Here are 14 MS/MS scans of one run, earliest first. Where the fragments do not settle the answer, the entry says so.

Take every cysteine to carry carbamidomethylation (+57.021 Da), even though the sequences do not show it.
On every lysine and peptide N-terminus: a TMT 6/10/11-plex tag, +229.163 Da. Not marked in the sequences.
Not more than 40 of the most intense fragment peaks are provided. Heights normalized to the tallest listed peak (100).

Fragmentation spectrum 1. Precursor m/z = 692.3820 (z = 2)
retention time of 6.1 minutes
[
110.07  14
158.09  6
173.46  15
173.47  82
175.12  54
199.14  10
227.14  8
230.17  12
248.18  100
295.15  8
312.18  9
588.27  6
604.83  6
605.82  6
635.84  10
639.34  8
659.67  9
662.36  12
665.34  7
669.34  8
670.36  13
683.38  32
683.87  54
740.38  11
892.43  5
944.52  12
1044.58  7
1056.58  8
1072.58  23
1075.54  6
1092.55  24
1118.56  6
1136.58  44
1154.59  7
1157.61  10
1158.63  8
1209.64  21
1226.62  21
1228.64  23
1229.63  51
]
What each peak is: none
Proposed peptide: no peptide assigned

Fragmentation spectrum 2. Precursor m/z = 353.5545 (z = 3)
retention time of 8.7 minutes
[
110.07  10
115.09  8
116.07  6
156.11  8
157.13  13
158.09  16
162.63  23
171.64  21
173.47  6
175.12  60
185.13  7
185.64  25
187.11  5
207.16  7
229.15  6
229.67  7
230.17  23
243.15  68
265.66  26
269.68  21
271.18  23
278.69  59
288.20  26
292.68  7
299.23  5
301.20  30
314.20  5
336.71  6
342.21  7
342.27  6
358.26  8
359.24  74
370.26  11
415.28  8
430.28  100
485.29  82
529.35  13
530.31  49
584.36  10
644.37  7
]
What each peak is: none
Proposed peptide: unidentified

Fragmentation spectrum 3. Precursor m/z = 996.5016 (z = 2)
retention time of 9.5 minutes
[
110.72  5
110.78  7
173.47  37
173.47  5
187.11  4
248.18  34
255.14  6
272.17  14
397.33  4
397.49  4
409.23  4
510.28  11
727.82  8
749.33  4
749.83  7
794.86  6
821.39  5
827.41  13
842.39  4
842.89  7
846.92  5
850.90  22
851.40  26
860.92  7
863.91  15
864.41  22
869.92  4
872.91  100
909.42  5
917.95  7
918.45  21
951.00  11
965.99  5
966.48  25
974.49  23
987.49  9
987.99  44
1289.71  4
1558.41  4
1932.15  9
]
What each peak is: none
Proposed peptide: unidentified

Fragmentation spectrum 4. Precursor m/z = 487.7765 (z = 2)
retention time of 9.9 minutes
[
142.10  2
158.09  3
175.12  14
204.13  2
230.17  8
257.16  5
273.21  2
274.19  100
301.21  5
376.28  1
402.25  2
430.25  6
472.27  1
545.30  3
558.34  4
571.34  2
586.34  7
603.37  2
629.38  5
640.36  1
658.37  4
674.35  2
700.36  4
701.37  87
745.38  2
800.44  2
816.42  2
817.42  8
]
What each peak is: 175.12 y1 +R, 274.19 y2 +V, 545.30 y5 +GVD, 674.35 y6 +E, 301.21 b1 +A, 430.25 b2 +E, 586.34 b4 +GV, 701.37 b5 +D, 800.44 b6 +V, 158.09 y1-NH3, 257.16 y2-NH3, 273.21 a1, 402.25 a2, 558.34 a4, 230.17 cleaved tag
Proposed peptide: AEGVDVR (likely, 75%) or something else (long shot, 25%)

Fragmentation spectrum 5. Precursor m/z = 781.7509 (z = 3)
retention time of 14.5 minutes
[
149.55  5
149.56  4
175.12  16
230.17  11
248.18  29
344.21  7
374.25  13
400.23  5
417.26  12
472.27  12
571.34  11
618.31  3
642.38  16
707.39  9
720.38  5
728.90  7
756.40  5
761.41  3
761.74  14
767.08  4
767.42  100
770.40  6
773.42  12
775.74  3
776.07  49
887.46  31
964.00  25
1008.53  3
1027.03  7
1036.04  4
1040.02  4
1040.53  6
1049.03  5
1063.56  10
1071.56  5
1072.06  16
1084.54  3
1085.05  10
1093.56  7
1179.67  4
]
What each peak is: none
Proposed peptide: no peptide assigned

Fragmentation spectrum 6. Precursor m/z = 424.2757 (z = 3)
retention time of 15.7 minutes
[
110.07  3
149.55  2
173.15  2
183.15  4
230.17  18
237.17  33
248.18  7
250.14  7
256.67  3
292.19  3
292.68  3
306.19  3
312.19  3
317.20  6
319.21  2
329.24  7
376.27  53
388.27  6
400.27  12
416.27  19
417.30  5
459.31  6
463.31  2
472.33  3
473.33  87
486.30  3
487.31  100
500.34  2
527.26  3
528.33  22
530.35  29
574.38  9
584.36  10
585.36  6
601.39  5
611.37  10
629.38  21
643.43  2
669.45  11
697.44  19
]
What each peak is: none
Proposed peptide: unassigned

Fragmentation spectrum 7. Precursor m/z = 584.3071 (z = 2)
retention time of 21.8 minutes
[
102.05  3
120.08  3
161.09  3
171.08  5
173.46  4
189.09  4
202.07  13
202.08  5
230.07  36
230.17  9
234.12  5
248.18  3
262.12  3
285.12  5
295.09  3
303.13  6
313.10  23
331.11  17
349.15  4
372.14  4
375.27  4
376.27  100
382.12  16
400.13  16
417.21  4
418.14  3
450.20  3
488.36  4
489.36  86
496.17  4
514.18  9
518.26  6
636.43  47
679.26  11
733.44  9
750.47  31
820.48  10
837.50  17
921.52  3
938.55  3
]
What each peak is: none
Proposed peptide: no confident match

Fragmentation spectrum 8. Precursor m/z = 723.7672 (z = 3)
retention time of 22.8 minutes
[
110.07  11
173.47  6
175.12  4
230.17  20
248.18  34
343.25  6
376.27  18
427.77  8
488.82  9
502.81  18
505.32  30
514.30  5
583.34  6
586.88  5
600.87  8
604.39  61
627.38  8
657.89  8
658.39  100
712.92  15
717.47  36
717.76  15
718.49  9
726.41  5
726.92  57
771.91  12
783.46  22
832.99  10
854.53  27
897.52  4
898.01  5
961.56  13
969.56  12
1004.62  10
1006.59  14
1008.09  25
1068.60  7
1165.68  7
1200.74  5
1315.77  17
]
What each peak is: none
Proposed peptide: no peptide assigned

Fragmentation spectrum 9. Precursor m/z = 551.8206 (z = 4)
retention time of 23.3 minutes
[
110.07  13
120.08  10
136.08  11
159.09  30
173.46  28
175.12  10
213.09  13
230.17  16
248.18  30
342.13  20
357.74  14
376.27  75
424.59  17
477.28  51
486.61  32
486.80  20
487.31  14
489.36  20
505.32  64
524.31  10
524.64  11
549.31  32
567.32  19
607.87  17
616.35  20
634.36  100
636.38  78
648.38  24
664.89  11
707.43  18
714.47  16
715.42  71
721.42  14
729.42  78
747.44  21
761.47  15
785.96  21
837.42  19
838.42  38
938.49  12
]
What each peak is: 376.27 y1 +K, 505.32 y2 +E, 634.36 y3 +E, 747.44 y4 +L, 486.80 b4++, 607.87 b6++ +LE, 636.38 b7++ +G, 424.59 b7+++, 729.42 b8++ +W, 486.61 b8+++, 785.96 b9++ +L, 524.31 b9+++, 567.32 b10+++ +E, 487.31 y2-H2O, 616.35 y3-H2O, 159.09 immonium W, 230.17 cleaved tag, 524.64 b9+++ isotope
Proposed peptide: RKNDLEGWLEEK (very likely, 95%)
Formula: C90[13C]12H165N22[15N]3O28 | Monoisotopic mass: 2203.2570 Da | Backbone bonds with an ion: 7 of 11

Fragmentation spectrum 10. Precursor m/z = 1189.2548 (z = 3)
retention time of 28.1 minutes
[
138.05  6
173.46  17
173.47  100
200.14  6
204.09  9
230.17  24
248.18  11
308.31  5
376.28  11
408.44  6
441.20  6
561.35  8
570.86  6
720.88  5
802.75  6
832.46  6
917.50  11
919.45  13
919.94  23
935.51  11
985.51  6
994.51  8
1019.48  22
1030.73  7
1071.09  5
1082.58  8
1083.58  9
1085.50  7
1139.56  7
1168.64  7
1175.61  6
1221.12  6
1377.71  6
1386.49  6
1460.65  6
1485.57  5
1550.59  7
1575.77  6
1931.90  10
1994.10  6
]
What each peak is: none
Proposed peptide: no confident match

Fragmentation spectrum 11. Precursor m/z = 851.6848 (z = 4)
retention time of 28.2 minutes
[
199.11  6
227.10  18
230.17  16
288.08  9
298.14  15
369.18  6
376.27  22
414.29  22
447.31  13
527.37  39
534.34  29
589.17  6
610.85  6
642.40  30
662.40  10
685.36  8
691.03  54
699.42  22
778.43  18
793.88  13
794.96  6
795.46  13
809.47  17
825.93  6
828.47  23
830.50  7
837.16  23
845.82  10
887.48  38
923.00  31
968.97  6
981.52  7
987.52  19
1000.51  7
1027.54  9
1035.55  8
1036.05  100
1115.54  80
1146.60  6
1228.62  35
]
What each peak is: none
Proposed peptide: unidentified

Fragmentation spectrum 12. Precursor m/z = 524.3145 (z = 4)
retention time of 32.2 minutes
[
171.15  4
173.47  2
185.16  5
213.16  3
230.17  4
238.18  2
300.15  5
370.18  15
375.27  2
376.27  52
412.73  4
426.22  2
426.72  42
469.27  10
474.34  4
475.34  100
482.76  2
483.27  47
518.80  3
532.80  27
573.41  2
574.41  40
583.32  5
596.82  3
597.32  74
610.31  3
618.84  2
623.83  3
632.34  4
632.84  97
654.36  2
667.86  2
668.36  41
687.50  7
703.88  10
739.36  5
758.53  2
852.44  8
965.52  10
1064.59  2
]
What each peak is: none
Proposed peptide: unassigned
Part of the spectrum fits: NEHELIVEAAALVVK/4 at m/z 524.06, with 376.27 y1, 475.34 y2, 574.41 y3, 610.31 b3, 687.50 y4, 739.36 b4, 758.53 y5, 852.44 b5, 965.52 b6, 1064.59 b7

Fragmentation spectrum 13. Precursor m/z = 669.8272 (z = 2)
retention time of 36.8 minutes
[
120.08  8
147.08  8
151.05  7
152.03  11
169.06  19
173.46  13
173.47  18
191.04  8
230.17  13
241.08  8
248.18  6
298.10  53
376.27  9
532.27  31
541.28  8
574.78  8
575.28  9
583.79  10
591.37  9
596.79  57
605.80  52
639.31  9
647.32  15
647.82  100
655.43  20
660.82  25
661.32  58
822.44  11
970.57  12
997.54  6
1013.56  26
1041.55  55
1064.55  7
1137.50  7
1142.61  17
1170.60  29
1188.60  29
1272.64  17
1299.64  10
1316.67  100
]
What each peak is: none
Proposed peptide: no confident match

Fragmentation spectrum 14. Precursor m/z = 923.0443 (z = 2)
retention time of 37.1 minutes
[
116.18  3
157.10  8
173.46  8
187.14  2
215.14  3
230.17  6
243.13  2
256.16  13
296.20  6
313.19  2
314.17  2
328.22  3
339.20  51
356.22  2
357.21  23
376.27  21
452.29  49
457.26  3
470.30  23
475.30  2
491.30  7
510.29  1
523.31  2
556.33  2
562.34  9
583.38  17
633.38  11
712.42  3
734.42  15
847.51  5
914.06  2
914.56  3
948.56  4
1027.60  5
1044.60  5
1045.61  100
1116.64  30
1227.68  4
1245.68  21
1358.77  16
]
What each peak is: none
Proposed peptide: unassigned

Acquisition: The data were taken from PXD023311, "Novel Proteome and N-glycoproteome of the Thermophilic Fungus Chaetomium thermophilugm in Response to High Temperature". The sample was prepared from Thermochaetoides thermophila. Sample details: strain: CGMCC 3.17990; material: mycelium; medium: CCM medium; time: 3 days growth; temperature: 30, 50 and 55 °C mixed in one TMT set; fraction: 1. The digesting enzyme was trypsin. Recorded with HCD fragmentation (instrument: Q Exactive Plus).